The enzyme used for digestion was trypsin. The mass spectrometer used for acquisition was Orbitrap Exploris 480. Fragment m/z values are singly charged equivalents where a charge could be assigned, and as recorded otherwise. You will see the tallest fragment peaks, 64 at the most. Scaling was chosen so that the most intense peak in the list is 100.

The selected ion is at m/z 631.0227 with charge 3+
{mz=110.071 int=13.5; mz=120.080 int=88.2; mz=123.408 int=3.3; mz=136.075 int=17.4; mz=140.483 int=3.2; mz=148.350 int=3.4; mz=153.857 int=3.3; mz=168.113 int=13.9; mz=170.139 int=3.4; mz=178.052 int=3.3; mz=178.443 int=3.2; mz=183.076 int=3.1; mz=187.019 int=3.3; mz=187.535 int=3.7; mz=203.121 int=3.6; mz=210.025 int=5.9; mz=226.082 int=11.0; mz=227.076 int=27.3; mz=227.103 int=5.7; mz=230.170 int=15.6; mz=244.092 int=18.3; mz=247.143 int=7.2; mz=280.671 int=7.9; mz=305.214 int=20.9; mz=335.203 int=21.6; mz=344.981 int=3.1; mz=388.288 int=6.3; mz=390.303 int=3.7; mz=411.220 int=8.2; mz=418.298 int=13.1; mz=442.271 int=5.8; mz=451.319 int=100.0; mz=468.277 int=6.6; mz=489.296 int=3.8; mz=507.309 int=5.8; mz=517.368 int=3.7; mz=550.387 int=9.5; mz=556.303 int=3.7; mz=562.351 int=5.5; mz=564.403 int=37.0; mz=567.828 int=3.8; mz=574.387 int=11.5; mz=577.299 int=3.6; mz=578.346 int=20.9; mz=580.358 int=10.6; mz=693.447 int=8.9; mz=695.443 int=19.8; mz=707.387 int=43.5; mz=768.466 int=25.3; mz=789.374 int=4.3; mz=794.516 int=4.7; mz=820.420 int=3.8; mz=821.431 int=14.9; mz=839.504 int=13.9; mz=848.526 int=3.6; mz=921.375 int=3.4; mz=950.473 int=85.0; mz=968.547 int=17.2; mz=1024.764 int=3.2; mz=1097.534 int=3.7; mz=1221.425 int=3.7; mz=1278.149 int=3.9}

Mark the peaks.
120.080: Imm-F
226.082: internal-EN-H2O
244.092: internal-EN
247.143: internal-FV
305.214: cleaved tag
451.319: y1
489.296: b2-H2O
507.309: b2
564.403: y2
578.346: b3
695.443: y3
707.387: b4
794.516: y4
821.431: b5
950.473: b6
1097.534: b7

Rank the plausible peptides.
(tmtpro)-TTAENEFVMLK(tmtpro)
Conf.: 99%
Lower-ranked matches: none in contention

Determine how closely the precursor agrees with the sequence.
We calculate m/z 631.0212, so the error is +2.4 ppm.

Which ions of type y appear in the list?
y1, y2, y3 and y4.

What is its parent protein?
Keratin, type II cytoskeletal 5 (Krt5, Q6P6Q2), residues 262 to 272 (other genes whose proteins hold it: 1).

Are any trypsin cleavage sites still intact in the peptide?
Missed sites: 0.